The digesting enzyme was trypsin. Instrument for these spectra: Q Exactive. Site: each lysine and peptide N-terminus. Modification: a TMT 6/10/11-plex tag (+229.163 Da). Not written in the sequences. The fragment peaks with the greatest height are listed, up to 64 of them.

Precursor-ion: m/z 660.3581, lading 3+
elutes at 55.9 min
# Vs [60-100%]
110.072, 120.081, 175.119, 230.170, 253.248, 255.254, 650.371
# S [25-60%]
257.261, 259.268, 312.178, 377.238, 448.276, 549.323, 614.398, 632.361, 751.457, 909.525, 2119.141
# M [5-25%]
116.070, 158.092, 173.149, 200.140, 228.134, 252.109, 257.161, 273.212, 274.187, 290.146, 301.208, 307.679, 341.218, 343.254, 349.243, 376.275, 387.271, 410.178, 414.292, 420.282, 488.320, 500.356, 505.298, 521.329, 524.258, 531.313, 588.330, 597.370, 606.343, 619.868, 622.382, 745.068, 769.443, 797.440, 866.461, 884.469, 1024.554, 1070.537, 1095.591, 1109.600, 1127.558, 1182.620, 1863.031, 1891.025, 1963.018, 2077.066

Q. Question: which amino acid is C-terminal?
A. Arginine [R].

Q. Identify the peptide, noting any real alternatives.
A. FATTFSADGTHNLIVR (99%)

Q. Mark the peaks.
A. 175.119 y1; 274.187 y2; 387.271 y3; 500.356 y4; 614.398 y5; 751.457 y6; 909.525 y8; 1024.554 y9; 1095.591 y10; 1182.620 y11; 377.238 b1; 448.276 b2; 549.323 b3; 650.371 b4; 797.440 b5; 884.469 b6; 1070.537 b8; 1127.558 b9; 158.092 y1-NH3; 257.161 y2-NH3; 597.370 y5-NH3; 531.313 b3-H2O; 632.361 b4-H2O; 866.461 b6-H2O; 349.243 a1; 420.282 a2; 521.329 a3; 769.443 a5; 200.140 int(NL-CO); 228.134 int(NL); 252.109 int(HN); 341.218 int(NLI); 410.178 int(GTHN); 110.072 imm. H; 120.081 imm. F; 230.170 cleaved tag

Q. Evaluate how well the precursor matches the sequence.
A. Referenced to the computed m/z of 660.3564, the error is +2.5 ppm.

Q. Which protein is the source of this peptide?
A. PCI domain-containing protein (KIW84_050394, A0A9D5A9A8, Pisum sativum), residues 335 to 350.

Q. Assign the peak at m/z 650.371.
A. The peak at m/z 650.371 is b4: the first 4 residues (FATT), charge 1+.

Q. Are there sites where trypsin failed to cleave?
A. It has none.